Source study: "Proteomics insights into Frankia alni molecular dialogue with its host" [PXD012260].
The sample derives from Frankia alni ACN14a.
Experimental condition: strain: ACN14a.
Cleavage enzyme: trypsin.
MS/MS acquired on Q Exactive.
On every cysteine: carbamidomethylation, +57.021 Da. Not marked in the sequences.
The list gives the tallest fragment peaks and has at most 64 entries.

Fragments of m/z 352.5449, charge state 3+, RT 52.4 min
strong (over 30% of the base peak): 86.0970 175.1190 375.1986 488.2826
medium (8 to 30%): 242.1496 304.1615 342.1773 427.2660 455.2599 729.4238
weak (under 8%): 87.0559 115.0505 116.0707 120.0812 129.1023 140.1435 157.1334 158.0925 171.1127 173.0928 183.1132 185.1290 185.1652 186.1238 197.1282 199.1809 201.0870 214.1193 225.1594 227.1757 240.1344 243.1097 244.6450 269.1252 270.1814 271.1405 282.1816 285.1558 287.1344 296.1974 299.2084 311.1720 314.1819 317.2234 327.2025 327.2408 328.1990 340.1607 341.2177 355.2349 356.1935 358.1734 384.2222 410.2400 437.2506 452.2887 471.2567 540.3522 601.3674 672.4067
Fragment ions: 86.0970 [imm. L/I] | 375.1986 [y3] | 488.2826 [y4] | 175.1190 [y1] | 304.1615 [y2] | 729.4238 [y7] | 427.2660 [a6] | 242.1496 [int IGA] | 455.2599 [b6] | 171.1127 [int IG] | 214.1193 [b3] | 601.3674 [y5] | 201.0870 [int AE] | 158.0925 [y1-17] | 157.1334 [int AL-28] | 115.0505 [b2] | 358.1734 [y3-17] | 173.0928 [int AE-28] | 287.1344 [y2-17] | 87.0559 [a2] | 672.4067 [y6] | 199.1809 [int LL-28] | 185.1290 [int AL] | 437.2506 [b6-18] | 299.2084 [a4] | 244.6450 [y4^2] | 341.2177 [int VIGA] | 471.2567 [y4-17] | 186.1238 [a3] | 270.1814 [int GVI] | 355.2349 [int IGAL] | 327.2025 [b4] | 227.1757 [int LL] | 384.2222 [b5]
Best candidate: GGVIGALLAER (very high)
Mods: none
Error: -0.6 ppm
From protein: Electron transfer flavoprotein subunit beta (fixA, Q0RDG6)
Protein positions: 125-135
Order not shown by the fragments: none